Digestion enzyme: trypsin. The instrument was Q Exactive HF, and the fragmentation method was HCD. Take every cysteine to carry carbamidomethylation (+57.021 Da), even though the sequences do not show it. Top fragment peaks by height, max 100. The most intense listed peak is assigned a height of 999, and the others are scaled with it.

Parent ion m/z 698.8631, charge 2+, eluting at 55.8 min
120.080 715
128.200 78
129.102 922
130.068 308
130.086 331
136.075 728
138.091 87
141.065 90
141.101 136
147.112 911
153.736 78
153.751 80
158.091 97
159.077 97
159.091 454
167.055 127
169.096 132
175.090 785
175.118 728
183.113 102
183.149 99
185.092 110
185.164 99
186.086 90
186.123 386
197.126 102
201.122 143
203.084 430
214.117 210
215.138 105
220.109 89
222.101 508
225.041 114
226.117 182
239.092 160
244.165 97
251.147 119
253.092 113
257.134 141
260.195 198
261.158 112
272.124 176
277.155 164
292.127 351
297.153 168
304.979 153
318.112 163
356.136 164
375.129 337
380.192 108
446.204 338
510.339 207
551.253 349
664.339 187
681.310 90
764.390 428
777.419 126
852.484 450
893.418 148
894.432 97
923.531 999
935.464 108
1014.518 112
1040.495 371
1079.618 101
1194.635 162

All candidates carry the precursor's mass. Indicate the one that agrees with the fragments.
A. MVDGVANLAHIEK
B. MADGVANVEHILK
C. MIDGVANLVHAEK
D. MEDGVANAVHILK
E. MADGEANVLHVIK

Answer B: MADGVANVEHILK. b and y ions matched: 1 for A, 10 for B, 1 for C, 3 for D and 7 for E.

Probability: 99%
Ions assigned:
* 923.531 = y8
* 129.102 = y1-H2O
* 147.112 = y1
* 175.090 = a2
* 852.484 = y7
* 203.084 = b2
* 375.129 = b4
* 130.086 = y1-NH3
* 510.339 = y4
* 260.195 = y2
* 272.124 = int(DGV)
* 318.112 = b3
* 1194.635 = y11
* 380.192 = int(EHI)
* 1079.618 = y10